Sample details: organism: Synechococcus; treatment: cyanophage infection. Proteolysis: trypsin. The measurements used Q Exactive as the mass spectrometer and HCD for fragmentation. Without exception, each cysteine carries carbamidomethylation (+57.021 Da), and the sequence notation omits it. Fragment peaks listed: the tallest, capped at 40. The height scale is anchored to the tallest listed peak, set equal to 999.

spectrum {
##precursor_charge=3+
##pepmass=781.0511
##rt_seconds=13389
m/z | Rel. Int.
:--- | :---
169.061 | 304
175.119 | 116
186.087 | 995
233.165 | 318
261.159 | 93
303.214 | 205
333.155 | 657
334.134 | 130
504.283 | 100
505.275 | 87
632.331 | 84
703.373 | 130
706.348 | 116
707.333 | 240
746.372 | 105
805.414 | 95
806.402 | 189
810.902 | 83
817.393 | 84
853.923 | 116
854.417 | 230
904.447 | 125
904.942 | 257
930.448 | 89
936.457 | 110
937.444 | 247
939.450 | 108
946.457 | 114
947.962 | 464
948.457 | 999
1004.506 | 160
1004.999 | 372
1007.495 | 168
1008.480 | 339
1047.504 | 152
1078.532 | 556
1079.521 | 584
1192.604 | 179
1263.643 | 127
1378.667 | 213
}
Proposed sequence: GQFISTSEIDALAAMVSDSN[Deamidated]KR, almost certain
Chemical formula: C98H161N27O37S; Mass error: +2.0 ppm; Share of listed intensity explained: 79%; Neutral mass: 2340.131 Da; Order not fixed by the main ion series: G1-Q2, S17-D18, S19-N20
Fragment assignments: y1 at 175.12 | y2 at 303.21 | y4 at 505.28 | y6 at 707.33 | y7 at 806.40 | y8 at 937.44 | y9 at 1008.48 | y10 at 1079.52 | y11 at 1192.60 | y12 at 1263.64 | y12²⁺ at 632.33 | y13 at 1378.67 | y14²⁺ at 746.37 | y15²⁺ at 810.90 | y16²⁺ at 854.42 | y17²⁺ at 904.94 | y18²⁺ at 948.46 | y19²⁺ at 1005.00 | y20²⁺ at 1078.53 | b2 at 186.09 | b3 at 333.16 | y18-H2O²⁺ at 939.45 | b2-NH3 at 169.06 | b9-NH3 at 946.46 | internal FI-CO at 233.17 | internal FI at 261.16